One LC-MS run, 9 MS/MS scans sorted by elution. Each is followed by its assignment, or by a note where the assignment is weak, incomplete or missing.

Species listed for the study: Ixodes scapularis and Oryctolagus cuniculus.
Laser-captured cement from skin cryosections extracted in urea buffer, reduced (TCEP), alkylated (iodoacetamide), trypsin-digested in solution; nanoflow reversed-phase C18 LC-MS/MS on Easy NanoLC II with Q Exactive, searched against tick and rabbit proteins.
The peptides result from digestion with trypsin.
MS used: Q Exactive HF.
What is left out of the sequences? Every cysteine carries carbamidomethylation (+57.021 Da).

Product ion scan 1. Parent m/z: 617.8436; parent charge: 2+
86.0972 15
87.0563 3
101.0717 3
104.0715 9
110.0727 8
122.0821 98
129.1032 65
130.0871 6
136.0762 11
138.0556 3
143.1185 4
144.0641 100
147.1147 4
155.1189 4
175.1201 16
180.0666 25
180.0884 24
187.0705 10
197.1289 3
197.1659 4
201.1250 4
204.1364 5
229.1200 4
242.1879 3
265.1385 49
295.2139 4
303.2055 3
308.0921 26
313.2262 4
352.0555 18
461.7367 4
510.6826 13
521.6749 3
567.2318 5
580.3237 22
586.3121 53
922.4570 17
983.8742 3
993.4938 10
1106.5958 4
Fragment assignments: 86.0972 (Imm-L/I), 129.1032 (y1-H2O+), 130.0871 (y1-NH3+), 136.0762 (Imm-Y), 147.1147 (y1+), 204.1364 (y2+), 242.1879 (b2+), 295.2139 (b3-H2O+), 303.2055 (y3+), 313.2262 (b3+), 461.7367 (y8++), 922.4570 (y8+), 993.4938 (y9+), 1106.5958 (y10+)
Candidate peptides: {"KLAPTYEEVGK": "moderate, 80%"}

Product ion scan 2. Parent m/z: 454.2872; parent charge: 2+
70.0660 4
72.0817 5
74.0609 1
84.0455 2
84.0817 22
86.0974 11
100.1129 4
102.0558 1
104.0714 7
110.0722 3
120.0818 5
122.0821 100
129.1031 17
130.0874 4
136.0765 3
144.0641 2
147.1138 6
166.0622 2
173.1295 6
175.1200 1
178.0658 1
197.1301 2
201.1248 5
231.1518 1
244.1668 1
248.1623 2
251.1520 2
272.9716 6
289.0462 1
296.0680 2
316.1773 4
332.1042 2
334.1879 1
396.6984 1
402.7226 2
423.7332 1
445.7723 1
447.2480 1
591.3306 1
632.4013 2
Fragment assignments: 74.0609 (Imm-T), 84.0817 (Imm-K-NH3), 86.0974 (Imm-L/I), 120.0818 (Imm-F), 129.1031 (y1-H2O+), 130.0874 (y1-NH3+), 147.1138 (y1+), 248.1623 (y2+), 445.7723 (prec-NH3++), 632.4013 (y6+)
Candidate peptides: {"KFASILTK": "low, 55%"}

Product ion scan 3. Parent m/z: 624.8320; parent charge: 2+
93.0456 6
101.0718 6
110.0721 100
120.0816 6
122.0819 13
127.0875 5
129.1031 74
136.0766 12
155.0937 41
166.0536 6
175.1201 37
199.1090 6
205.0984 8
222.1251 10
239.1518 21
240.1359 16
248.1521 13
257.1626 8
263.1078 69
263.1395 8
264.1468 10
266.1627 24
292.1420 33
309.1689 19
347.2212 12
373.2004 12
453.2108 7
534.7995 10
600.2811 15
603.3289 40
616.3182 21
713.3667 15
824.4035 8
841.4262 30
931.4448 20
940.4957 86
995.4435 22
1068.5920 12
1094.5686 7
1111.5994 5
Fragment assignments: no assignments
Candidate peptides: not identified

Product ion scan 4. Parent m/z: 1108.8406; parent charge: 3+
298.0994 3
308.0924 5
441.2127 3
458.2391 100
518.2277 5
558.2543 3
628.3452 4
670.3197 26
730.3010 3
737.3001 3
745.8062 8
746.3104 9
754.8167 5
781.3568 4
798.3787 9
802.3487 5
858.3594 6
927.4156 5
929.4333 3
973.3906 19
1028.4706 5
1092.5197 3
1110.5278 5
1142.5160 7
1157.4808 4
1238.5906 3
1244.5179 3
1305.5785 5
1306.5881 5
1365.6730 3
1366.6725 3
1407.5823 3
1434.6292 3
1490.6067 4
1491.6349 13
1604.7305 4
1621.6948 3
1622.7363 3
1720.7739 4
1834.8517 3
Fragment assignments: no assignments
Candidate peptides: no reliable match

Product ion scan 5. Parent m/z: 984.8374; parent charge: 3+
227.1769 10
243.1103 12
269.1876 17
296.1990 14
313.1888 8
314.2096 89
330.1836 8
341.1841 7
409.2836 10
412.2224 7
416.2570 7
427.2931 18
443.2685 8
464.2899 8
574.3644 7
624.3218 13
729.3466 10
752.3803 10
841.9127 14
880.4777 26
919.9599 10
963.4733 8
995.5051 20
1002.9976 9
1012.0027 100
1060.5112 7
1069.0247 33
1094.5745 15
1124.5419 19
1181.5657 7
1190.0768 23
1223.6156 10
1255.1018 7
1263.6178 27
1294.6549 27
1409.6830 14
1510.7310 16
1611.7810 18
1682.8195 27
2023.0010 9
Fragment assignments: no assignments
Candidate peptides: unassigned

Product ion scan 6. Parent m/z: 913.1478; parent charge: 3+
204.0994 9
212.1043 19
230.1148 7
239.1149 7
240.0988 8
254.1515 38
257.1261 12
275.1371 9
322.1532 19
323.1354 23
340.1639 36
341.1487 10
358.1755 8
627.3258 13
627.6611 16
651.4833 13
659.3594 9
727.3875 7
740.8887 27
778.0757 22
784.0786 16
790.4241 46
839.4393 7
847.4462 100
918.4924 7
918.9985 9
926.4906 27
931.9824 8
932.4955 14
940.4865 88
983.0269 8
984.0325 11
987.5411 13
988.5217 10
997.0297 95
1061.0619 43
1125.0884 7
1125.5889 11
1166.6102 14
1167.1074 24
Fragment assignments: no assignments
Candidate peptides: unidentified

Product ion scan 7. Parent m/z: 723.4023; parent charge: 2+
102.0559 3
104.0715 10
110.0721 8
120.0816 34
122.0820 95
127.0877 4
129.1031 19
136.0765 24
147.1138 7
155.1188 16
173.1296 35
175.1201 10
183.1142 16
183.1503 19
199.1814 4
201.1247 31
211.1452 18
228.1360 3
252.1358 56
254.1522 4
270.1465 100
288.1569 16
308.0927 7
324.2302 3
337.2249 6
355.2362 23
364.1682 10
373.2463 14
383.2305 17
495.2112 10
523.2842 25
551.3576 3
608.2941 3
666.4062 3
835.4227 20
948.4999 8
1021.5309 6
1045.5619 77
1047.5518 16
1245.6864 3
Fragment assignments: no assignments
Candidate peptides: no reliable match

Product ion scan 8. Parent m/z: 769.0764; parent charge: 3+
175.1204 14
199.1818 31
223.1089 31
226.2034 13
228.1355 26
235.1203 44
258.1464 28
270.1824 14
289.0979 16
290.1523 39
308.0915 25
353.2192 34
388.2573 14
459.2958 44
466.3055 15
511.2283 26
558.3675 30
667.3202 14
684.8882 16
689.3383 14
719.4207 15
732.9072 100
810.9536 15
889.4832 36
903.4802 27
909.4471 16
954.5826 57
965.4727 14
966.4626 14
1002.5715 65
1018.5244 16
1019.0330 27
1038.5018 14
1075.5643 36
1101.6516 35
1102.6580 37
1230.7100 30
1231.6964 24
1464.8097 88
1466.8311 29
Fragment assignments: no assignments
Candidate peptides: not identified

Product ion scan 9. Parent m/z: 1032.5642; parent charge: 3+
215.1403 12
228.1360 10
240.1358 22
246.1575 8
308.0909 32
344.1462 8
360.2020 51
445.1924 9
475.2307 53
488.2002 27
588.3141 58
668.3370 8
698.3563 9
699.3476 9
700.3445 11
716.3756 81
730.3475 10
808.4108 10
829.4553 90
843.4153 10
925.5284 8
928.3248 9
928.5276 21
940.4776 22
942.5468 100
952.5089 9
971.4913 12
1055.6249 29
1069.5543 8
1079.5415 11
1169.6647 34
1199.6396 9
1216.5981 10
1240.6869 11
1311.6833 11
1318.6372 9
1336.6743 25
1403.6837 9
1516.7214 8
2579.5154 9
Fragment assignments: no assignments
Candidate peptides: unidentified